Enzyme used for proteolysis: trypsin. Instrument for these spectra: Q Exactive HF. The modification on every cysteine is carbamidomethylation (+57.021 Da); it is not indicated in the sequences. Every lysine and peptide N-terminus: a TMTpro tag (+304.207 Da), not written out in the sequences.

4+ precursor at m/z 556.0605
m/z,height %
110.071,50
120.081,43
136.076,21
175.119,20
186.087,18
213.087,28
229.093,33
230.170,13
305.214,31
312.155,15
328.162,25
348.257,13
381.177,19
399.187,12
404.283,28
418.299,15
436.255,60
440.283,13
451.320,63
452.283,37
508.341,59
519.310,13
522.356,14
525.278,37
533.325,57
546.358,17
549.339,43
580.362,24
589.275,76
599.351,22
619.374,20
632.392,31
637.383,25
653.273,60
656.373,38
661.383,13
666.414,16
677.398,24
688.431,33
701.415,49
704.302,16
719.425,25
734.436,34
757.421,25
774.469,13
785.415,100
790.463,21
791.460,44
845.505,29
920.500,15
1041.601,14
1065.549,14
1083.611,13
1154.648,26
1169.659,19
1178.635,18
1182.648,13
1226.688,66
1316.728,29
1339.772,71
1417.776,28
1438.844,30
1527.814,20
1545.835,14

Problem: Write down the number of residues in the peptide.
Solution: It has 16 residues.

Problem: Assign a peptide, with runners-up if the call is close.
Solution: VEVSAPDVSIEGPEGK
Est. probability: 0.99

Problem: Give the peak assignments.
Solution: y_1 451.32 | y_2 508.34 | b_2 533.33 | b_4-H2O 701.42 | y_5 791.46 | y_4 734.44 | b_3 632.39 | tag ion 305.21 | b_1 404.28 | y_3 637.38 | b_4 719.43 | b_5 790.46 | y_3-H2O 619.37 | y_6 920.50 | internal PDV 312.16 | internal PDVS 399.19

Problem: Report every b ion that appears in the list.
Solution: b1, b2, b3, b4 and b5.

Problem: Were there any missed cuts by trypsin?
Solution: Zero missed sites.